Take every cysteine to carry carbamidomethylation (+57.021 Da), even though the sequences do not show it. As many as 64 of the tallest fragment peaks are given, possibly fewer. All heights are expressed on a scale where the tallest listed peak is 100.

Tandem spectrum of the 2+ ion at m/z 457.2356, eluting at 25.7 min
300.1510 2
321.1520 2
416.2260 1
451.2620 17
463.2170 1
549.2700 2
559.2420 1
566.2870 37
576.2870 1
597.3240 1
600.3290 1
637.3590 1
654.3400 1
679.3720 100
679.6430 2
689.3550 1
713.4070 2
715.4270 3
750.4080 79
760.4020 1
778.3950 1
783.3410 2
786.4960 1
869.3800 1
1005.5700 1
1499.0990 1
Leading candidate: YALDLYR 0.98
Modified residues: none; Molecular formula: C43H64N10O12; Theoretical neutral mass: 912.4705 Da; Error: -15.2 ppm; Matched intensity: 89%; Order not fixed by the main ion series: L5-R7
Labelled peaks: internal ALD at 300.15, y2-NH3 at 321.15, y3 at 451.26, b4 at 463.22, y4 at 566.29, y5 at 679.37, y6 at 750.41

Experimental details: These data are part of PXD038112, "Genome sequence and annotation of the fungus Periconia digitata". Sample source (organism): Periconia digitata. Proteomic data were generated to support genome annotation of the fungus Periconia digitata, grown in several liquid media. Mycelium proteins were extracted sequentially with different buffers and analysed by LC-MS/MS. Sample details: strain: Y3 (CNCM I-4278); material: mycelium. Enzyme: trypsin. Data were collected on timsTOF Pro.